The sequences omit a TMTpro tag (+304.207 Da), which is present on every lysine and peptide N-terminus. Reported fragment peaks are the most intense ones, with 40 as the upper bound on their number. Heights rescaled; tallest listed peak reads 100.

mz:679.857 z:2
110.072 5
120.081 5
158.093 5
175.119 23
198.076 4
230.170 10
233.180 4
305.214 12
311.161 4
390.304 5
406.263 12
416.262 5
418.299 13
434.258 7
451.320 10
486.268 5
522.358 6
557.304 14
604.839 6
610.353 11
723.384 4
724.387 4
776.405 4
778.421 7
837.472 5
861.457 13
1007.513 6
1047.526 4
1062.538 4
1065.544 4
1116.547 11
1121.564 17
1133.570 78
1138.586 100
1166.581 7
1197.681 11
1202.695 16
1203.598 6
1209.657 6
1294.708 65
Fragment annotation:
| m/z | ion |
|---|---|
| 175.119 | y_1 |
| 861.457 | y_8-CH4SO |
| 305.214 | intact tag |
| 406.263 | a_1 |
| 434.258 | b_1 |
| 1166.581 | b_8-H2O |
| 778.421 | y_7 |
| 1007.513 | b_7-CH4SO |
| 416.262 | y_4 |
| 120.081 | Imm-F |
| 486.268 | y_5-NH3 |
| 158.093 | y_1-NH3 |
Assignment: EM(+15.99)FQSAGIR - 90%
Formula: C52[13C]7H96N14[15N]2O18S; Calculated monoisotopic mass: 1357.6985 Da; Matched intensity: 20%; Taxon: Homo sapiens; Precursor neutral mass: 1357.699 Da

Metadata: The sample was sourced from Homo sapiens. Proteolytic enzyme: trypsin. Mass spectrometer: Q Exactive HF-X. Charge deconvolution was applied to those fragments whose charge was readable.